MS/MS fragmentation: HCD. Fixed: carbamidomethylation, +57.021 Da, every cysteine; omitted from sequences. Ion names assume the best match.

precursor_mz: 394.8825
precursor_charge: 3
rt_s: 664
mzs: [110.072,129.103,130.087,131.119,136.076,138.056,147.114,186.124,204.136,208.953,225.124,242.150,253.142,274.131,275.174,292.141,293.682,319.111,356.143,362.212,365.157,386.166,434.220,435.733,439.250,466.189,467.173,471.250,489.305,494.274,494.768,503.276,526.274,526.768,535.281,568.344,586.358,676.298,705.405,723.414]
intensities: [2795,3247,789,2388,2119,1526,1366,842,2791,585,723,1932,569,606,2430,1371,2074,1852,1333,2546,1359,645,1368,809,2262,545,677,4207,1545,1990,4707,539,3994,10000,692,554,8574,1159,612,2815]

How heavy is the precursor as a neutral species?
It comes to 1181.626 Da, via (m/z − 1.00728) × 3.

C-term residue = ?
Residue: lysine (K).

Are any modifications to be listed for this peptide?
Yes. Modification list: oxidation on M4.

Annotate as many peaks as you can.
147.114: y1
204.136: y2
275.174: y3
489.305: y5
586.358: y6
293.682: y6²⁺
723.414: y7
362.212: y7²⁺
435.733: y8²⁺
471.250: y9²⁺
535.281: y10²⁺
242.150: b2
129.103: y1-H2O
130.087: y1-NH3
186.124: y2-H2O
568.344: y6-H2O
705.405: y7-H2O
439.250: y9-CH4SO²⁺
526.274: y10-H2O²⁺
526.768: y10-NH3²⁺
225.124: b2-NH3
356.143: int. AM[+15.9949]H
110.072: imm. H

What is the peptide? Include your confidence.
#1 IQAM[+15.9949]HPTLAGK, 99%